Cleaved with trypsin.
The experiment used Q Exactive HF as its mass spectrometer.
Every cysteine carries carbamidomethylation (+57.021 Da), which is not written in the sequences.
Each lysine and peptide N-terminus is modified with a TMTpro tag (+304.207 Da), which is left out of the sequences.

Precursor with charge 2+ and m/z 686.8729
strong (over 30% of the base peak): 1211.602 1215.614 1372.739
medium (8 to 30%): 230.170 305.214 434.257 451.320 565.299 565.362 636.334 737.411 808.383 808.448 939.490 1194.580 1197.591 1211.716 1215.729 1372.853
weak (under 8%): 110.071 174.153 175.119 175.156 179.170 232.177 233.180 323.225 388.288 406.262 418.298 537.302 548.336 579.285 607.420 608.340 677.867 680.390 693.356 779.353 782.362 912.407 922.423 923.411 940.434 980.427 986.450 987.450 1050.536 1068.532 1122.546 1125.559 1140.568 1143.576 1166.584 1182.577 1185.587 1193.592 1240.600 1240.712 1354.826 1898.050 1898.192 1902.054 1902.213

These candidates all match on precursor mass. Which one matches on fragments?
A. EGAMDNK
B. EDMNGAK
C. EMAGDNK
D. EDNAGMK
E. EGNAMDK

Option C.

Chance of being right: 99%
Peaks accounted for: 451.320 (y1), 565.362 (y2), 680.390 (y3), 737.411 (y4), 808.448 (y5), 939.490 (y6), 434.257 (b1), 565.299 (b2), 636.334 (b3), 693.356 (b4), 808.383 (b5), 922.423 (b6), 548.336 (y2-NH3), 406.262 (a1), 537.302 (a2), 608.340 (a3), 677.867 (precursor-H2O++), 1372.739 (precursor), 305.214 (tag ion)